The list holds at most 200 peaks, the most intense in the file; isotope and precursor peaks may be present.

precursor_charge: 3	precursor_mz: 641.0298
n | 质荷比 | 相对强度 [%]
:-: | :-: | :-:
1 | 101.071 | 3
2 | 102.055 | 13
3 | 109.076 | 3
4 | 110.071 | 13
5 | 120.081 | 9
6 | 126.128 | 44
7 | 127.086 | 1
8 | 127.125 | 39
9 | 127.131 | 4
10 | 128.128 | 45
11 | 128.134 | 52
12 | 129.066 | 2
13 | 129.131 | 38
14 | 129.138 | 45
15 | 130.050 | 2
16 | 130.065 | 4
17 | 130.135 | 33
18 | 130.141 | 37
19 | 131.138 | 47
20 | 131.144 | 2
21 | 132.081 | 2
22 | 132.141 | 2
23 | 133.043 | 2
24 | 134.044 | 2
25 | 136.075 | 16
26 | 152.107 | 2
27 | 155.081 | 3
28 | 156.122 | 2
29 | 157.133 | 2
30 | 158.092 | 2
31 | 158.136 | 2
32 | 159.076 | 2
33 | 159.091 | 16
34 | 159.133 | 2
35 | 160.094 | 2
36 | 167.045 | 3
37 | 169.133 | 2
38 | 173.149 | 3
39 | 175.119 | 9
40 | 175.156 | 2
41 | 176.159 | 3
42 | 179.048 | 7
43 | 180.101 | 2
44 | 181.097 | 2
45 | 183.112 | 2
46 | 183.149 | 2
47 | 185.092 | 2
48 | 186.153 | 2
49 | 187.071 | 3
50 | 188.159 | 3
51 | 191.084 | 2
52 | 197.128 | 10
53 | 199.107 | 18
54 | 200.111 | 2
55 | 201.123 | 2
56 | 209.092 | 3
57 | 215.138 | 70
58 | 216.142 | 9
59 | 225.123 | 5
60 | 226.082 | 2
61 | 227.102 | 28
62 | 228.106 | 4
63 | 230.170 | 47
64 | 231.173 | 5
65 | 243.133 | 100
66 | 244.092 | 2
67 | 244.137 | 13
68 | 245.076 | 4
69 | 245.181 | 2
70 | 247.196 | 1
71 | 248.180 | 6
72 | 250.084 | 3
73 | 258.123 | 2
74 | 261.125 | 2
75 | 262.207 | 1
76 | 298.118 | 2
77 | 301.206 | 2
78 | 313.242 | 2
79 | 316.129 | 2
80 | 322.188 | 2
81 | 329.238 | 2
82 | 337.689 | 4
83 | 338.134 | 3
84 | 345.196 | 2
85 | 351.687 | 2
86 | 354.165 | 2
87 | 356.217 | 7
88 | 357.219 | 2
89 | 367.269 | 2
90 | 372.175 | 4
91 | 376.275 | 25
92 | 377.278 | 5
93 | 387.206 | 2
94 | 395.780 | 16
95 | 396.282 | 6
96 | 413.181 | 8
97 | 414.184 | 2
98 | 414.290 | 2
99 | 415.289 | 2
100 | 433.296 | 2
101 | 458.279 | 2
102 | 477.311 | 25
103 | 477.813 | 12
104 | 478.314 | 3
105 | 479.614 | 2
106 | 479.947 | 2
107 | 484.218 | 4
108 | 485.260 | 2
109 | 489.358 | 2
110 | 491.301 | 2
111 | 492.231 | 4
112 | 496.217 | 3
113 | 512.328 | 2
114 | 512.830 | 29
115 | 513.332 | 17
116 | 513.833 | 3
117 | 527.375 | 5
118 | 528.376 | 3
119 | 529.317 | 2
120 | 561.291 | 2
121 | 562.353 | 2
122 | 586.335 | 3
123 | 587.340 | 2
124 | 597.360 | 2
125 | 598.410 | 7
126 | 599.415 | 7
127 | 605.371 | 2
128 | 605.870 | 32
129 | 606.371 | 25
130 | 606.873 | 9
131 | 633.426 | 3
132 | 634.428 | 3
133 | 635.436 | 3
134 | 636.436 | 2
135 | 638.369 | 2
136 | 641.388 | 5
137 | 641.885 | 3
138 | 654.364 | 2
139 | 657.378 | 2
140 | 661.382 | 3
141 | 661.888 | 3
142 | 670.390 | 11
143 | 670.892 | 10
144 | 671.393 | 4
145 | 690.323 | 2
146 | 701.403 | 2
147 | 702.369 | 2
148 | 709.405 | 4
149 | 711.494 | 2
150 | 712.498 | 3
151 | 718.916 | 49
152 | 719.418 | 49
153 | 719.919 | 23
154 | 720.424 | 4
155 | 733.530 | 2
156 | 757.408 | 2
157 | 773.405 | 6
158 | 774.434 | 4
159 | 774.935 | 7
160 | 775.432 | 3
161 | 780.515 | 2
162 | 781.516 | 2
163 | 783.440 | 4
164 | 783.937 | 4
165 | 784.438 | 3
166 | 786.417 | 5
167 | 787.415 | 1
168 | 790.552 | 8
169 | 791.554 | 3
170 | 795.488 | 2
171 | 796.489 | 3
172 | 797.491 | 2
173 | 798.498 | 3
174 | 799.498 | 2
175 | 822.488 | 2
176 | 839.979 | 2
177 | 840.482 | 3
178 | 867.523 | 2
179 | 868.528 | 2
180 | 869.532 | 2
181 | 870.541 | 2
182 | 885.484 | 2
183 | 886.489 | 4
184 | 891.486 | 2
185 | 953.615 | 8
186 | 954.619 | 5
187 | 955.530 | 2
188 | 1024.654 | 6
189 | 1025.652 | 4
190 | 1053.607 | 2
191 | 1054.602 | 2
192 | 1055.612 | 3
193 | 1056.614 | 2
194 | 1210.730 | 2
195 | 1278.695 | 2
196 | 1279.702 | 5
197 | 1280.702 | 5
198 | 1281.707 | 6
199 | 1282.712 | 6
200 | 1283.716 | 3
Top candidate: LEIEPEWAYGK[TMT6plex]K[TMT6plex]
Reliability: 99%
Other candidates: none
Modifications: a TMT 6/10/11-plex tag on K11 and a TMT 6/10/11-plex tag on K12
Chemical formula: C85[13C]8H143N17[15N]2O24
Calculated mass: 1920.0762 Da
Precursor mass error: -4.5 ppm
Cleavages seen: 10 of 11
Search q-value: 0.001
Source protein: Peptidyl-prolyl cis-trans isomerase FKBP3 (Fkbp3, Q62446)
Protein positions: 190-201
Protein's organism: Mus musculus
Observed mass: 1920.068 Da
Residues whose order the peaks leave open: L1-E2
Explained peaks: 243.133 [b2] | 215.138 [a2] | 128.134 [reporter ion] | 718.916 [y8(2+)] | 719.418 [y8(2+) M+1] | 131.138 [reporter ion] | 230.170 [tag ion] | 128.128 [reporter ion] | 129.138 [reporter ion] | 126.128 [reporter ion] | 127.125 [reporter ion] | 129.131 [reporter ion] | 130.141 [reporter ion] | 130.135 [reporter ion] | 605.870 [y6(2+)] | 512.830 [y5(2+)] | 227.102 [EP internal] | 606.371 [y6(2+) M+1] | 477.311 [y4(2+)] | 376.275 [y1] | 719.919 [y8(2+) M+2] | 199.107 [EP-28 internal] | 513.332 [y5(2+) M+1] | 395.780 [y3(2+)] | 159.091 [imm(W)] | 136.075 [imm(Y)] | 244.137 [b2 M+1] | 102.055 [imm(E)] | 477.813 [y4(2+) M+1] | 670.390 [y7(2+)] | 670.892 [y7(2+) M+1] | 216.142 [a2 M+1] | 606.873 [y6(2+) M+2] | 790.552 [y3] | 953.615 [y4] | 413.181 [PEW internal] | 356.217 [b3] | 774.935 [y9-18(2+) M+1] | 1024.654 [y5] | 396.282 [y3(2+) M+1] | 773.405 [b11(2+)] | 377.278 [y1 M+1] | 225.123 [b2-18] | 231.173 [tag ion M+1] | 954.619 [y4 M+1] | 774.434 [y9-18(2+)] | 720.424 [y8(2+) M+3] | 783.440 [y9(2+)] | 671.393 [y7(2+) M+2] | 783.937 [y9(2+) M+1] | 484.218 [PEWA internal] | 372.175 [EIE internal] | 1025.652 [y5 M+1] | 127.131 [reporter ion] | 228.106 [EP internal M+1] | 513.833 [y5(2+) M+2] | 661.888 [y7-18(2+) M+1] | 840.482 [y10(2+) M+1] | 791.554 [y3 M+1] | 209.092 [EP-18 internal] | 661.382 [y7-18(2+)] | 775.432 [y9-18(2+) M+2] | 784.438 [y9(2+) M+2] | 478.314 [y4(2+) M+2] | 160.094 [imm(W) M+1] | 839.979 [y10(2+)] | 733.530 [y2] | 357.219 [b3 M+1] | 132.141 [reporter ion M+1] | 298.118 [EW-18 internal] | 258.123 [WA internal] | 367.269 [y2(2+)] | 414.184 [PEW internal M+1] | 200.111 [EP-28 internal M+1] | 131.144 [reporter ion] | 485.260 [b4] | 354.165 [EIE-18 internal] | 316.129 [EW internal] | 1210.730 [y6] | 597.360 [y6-17(2+)]

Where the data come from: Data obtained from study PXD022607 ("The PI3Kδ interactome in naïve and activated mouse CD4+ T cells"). Origin (species): Mus musculus. Affinity purification of biotin-tagged PI3K p110δ from primary mouse CD4+ T cells, compared with control purifications from BirA-only mice, identifies the p110δ interactome. Purifications from unstimulated and TCR-stimulated cells were compared, and the interactome of naïve CD4+ T cells was compared with that of IL-2-expanded T cell blasts. Three independent experiments were TMT10plex-labelled and pooled. The sample: material: CD4+ T cell blasts; extract: streptavidin affinity purification; mixed: p110δ-AviTag vs control pull-down, unstimulated vs TCR-stimulated. Digestion of the proteins employed trypsin. MS instrument: Q Exactive Plus | fragmentation: HCD.